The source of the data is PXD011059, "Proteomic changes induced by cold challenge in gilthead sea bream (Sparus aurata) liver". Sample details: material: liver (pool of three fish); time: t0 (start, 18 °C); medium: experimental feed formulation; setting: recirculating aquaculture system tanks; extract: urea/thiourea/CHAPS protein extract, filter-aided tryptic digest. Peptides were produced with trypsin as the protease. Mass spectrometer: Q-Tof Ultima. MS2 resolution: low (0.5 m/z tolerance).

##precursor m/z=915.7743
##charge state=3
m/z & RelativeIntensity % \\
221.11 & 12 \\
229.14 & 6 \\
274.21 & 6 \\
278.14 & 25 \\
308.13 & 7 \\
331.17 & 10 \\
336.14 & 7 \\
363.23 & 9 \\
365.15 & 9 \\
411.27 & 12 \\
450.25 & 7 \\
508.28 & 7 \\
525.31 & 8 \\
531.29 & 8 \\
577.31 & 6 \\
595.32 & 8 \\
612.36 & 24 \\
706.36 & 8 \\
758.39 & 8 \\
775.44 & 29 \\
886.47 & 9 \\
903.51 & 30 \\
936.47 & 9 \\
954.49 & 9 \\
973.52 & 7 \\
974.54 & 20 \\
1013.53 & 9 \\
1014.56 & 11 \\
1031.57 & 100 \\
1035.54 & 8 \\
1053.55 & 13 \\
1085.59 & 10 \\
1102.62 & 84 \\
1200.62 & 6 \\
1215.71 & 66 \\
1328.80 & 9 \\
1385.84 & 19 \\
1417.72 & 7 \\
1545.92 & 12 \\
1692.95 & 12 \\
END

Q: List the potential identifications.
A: GYGLGM(ox)MVEVFC(cam)GILAGAQYSNHVR
How sure: 85%
Alternatives: GYGLGMM(ox)VEVFC(cam)GILAGAQYSNHVR (prob. 15%)

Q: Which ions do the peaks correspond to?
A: 221.11 b2, 274.21 y2, 278.14 b3, 363.23 a4, 411.27 y3, 508.28 y4-17, 525.31 y4, 577.31 b6-18, 612.36 y5, 758.39 y6-17, 775.44 y6, 886.47 b17(2+) or y7-17, 903.51 y7, 936.47 b9-18, 954.49 b9, 974.54 y8, 1013.53 y9-18, 1014.56 y9-17, 1031.57 y9, 1035.54 b10-18, 1053.55 b10, 1085.59 y10-17, 1102.62 y10, 1200.62 b11, 1215.71 y11, 1328.80 y12, 1385.84 y13, 1417.72 b13, 1545.92 y14, 1692.95 y15

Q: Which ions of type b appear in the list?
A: b2, b3, b9, b10, b11 and b13.

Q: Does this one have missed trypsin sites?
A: No site was missed.